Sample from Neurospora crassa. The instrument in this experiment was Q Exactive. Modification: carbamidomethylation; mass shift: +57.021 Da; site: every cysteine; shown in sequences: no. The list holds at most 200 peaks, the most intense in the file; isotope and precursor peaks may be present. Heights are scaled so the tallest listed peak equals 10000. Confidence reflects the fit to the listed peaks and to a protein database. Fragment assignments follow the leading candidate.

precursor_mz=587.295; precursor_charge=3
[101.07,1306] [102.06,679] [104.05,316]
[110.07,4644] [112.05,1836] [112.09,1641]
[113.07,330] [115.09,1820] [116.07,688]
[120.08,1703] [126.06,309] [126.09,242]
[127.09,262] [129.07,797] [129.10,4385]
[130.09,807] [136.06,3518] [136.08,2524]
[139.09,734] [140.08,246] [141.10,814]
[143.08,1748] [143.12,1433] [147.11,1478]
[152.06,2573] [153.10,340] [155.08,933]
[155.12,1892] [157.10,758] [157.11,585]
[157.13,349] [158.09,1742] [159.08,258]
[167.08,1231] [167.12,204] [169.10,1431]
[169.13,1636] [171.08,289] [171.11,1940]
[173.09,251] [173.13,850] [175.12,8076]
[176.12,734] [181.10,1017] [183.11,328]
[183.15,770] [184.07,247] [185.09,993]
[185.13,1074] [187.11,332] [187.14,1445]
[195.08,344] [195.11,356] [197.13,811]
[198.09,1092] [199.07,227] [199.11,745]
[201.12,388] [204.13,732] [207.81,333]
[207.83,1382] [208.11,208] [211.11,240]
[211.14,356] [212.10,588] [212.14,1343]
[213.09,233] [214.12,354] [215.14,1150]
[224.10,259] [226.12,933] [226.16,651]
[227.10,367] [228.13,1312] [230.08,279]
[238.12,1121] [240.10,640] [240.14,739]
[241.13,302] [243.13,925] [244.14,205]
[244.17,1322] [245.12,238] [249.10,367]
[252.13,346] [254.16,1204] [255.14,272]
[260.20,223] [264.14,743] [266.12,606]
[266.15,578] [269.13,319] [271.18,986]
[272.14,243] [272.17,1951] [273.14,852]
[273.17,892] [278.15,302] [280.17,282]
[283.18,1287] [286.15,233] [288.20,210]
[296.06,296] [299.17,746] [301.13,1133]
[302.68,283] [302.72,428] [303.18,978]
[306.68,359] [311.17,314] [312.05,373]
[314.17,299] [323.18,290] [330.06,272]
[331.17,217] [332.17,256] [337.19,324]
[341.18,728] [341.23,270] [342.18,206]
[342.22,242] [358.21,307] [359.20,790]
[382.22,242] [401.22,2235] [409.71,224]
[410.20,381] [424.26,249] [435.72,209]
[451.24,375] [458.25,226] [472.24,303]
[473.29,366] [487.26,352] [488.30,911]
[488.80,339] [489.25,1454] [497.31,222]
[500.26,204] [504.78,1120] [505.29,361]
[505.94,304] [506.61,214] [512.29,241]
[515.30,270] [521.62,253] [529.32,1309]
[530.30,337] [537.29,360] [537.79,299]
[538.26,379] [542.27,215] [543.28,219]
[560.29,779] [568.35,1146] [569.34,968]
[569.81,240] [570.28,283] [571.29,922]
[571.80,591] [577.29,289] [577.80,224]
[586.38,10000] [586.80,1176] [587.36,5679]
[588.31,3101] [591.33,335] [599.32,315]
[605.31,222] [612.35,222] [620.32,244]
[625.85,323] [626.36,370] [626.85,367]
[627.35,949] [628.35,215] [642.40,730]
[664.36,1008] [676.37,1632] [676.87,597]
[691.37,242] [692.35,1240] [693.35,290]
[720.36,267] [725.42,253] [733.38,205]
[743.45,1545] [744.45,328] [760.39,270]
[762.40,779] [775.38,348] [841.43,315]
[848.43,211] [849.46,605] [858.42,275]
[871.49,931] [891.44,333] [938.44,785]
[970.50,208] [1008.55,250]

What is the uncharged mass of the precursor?
M = (m/z − 1.00728) × 3 = 1758.863 Da.

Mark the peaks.
101.07 a2
102.06 E immonium
110.07 H immonium
112.09 R-NH3 immonium
129.07 b2
157.11 y1-H2O
158.09 y1-NH3
175.12 y1
176.12 y1 isotope
198.09 b3-H3PO4
286.15 y2-H2O
296.06 b3
311.17 b4-H3PO4
401.22 y3
504.78 y8^2
505.29 y8^2 isotope
512.29 y4-NH3
529.32 y4
560.29 y9-H2O^2
625.85 y10^2
626.36 y10^2 isotope
626.85 y10^2 2nd isotope
642.40 y5
676.37 y11^2
676.87 y11^2 isotope
720.36 b13-NH3^2
725.42 y6-H2O
743.45 y6
744.45 y6 isotope
871.49 y7
1008.55 y8

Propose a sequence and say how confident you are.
{"AGS[Phospho]ITLEHQTIKPER": 0.98}